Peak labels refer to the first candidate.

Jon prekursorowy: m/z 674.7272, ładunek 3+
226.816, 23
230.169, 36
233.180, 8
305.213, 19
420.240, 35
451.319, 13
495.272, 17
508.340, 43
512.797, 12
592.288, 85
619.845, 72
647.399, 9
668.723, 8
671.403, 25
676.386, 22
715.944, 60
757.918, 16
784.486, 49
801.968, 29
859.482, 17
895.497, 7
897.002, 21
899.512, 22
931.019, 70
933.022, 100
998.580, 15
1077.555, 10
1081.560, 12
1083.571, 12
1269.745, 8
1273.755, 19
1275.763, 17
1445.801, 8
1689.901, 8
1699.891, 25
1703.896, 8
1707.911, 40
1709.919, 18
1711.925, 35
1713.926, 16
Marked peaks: [(451.319, "y1"), (508.340, "y2"), (671.403, "y3"), (784.486, "y4"), (899.512, "y5"), (998.580, "y6"), (715.944, "y7^2"), (801.968, "y9^2"), (420.240, "b1"), (592.288, "b3"), (512.797, "b4^2"), (619.845, "b6^2"), (676.386, "b7^2"), (757.918, "b8^2"), (668.723, "precursor-H2O^3"), (647.399, "int N(+0.98)K(+304.21)V"), (305.213, "intact tag")]
Call: (+304.21)-DGN(+0.98)K(+304.21)VDLYGK(+304.21), probability 99%
Mods: a TMTpro tag on the N-terminus, deamidation on N3, a TMTpro tag on K4 and a TMTpro tag on K10
Mass error: -0.9 ppm
Matched intensity: 50%
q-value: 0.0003
Residues the ladder does not order: G2-N3

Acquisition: Proteins were subjected to digestion with trypsin. Instrument = Orbitrap Fusion Lumos.